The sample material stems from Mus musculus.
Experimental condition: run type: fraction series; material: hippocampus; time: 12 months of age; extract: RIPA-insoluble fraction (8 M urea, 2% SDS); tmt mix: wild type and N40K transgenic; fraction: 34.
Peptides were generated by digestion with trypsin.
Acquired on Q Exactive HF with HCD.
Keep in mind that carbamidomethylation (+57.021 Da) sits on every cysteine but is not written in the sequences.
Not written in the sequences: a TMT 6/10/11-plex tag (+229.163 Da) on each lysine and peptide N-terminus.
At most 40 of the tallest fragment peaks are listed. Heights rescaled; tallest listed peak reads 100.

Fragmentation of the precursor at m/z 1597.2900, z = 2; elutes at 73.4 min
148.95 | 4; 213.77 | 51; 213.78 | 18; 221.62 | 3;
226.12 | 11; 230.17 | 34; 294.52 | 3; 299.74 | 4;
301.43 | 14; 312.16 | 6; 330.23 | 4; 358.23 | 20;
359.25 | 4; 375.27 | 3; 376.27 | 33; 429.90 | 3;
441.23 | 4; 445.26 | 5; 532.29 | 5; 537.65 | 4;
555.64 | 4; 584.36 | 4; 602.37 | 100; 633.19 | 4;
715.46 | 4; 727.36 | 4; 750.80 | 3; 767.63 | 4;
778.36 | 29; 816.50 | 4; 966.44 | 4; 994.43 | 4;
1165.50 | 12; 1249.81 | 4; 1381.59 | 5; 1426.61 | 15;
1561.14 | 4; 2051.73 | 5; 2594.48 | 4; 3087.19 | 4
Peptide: QSSMDSEGNFNPQPVDTSNITIPEK, probable, 90%
Mods: only the fixed ones
Molecular formula: C130[13C]8H219N33[15N]2O49S
Error: +0.1 ppm
Intensity explained: 67%
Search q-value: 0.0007
Source protein: Ryanodine receptor 2 (Ryr2, E9Q401)
Position in protein: 2691-2715
Taxon: Mus musculus
Neutral mass: 3192.565 Da
Assignments:
| m/z | ion |
|---|---|
| 376.27 | y1 |
| 602.37 | y3 |
| 715.46 | y4 |
| 816.50 | y5 |
| 358.23 | b1 |
| 445.26 | b2 |
| 532.29 | b3 |
| 778.36 | b5 |
| 994.43 | b7 |
| 1165.50 | b9 |
| 1426.61 | b11 |
| 359.25 | y1-NH3 |
| 584.36 | y3-H2O |
| 330.23 | a1 |
| 966.44 | a7 |
| 226.12 | int PQ |
| 312.16 | int PVD |
| 441.23 | int TIPE |
| 230.17 | cleaved tag |